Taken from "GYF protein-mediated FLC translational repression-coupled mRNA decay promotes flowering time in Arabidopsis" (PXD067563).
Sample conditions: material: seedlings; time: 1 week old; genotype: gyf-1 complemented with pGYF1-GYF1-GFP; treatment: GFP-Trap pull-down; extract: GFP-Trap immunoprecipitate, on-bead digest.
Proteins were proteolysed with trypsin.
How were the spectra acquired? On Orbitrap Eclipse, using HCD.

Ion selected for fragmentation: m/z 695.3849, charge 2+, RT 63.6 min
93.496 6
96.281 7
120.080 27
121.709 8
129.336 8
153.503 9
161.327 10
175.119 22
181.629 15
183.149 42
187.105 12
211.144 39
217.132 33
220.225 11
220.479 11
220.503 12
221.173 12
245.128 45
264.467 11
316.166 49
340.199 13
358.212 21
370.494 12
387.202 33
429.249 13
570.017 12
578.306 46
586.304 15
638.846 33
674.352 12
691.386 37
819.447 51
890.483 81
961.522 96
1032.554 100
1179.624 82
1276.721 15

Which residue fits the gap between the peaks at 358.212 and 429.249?
Difference 71.037, in line with alanine (A) (residue mass 71.037).

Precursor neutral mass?
Neutral mass = 2 × (m/z − 1.00728) = 1388.755 Da.

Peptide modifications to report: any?
No modifications to list.

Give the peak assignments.
175.119 → y1 +R
578.306 → y5
691.386 → y6 +I
819.447 → y7 +Q
890.483 → y8 +A
961.522 → y9 +A
1032.554 → y10 +A
1179.624 → y11 +F
638.846 → y12++ +P
211.144 → b2 +LP
358.212 → b3 +F
429.249 → b4 +A
340.199 → b3-H2O
183.149 → a2
217.132 → int PF-CO
245.128 → int PF
316.166 → int PFA
387.202 → int PFAA
120.080 → immonium F

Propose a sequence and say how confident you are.
  LPFAAAQIGQAFR: 0.99

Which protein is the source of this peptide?
Glycine--tRNA ligase, mitochondrial 1 (At1g29880, O23627), residues 316 to 328 (other genes whose proteins hold it: 3).

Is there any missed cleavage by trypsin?
Missed cleavages: none.

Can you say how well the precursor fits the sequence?
The m/z calculates to 695.3855, so the error is -0.9 ppm.

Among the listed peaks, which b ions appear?
b2, b3 and b4.